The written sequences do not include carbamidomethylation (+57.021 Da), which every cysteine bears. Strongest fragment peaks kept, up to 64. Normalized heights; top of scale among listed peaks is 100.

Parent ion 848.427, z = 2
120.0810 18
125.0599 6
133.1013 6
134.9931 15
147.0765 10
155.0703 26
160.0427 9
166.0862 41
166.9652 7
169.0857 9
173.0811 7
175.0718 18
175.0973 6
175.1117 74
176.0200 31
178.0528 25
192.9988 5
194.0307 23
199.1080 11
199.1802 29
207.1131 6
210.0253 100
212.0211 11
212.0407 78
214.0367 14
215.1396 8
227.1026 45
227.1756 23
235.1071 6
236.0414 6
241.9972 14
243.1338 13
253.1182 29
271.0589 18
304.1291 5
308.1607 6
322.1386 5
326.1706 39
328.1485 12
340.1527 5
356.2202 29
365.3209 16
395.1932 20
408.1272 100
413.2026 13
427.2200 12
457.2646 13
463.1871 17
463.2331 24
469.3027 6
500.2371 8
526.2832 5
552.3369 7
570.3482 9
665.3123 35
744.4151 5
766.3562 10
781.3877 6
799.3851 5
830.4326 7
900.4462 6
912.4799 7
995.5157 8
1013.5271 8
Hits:
#1 LIELTSSWTPEVSSF: 99%
PTMs: none
Chemical formula: C78H118N16O26
Monoisotopic mass: 1694.8403 Da
Share of listed intensity explained: 31%
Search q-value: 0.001
From protein: Coilin (COIL, Q8RWK8)
Position in protein: 430-444
Specificity: one end was not made by the enzyme
Fragment assignments:
120.0810 imm F
166.0862 y1
199.1802 a2
227.1756 b2
235.1071 y2-H2O
253.1182 y2
308.1607 int PEV-H2O
322.1386 y3-H2O
326.1706 int PEV
328.1485 int TPE
340.1527 y3
356.2202 b3
413.2026 int PEVS
427.2200 int TPEV
457.2646 int IELT
469.3027 b4
500.2371 int PEVSS
552.3369 b5-H2O
570.3482 b5
665.3123 y6
744.4151 b7
766.3562 y7
912.4799 b8-H2O
1013.5271 b9-H2O

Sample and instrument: The analysed material came from Arabidopsis thaliana. Sample conditions: strain: Col-0; material: seedlings; time: 2 weeks old. The proteins were cleaved with trypsin. Fragmentation by HCD; spectra measured on Q Exactive.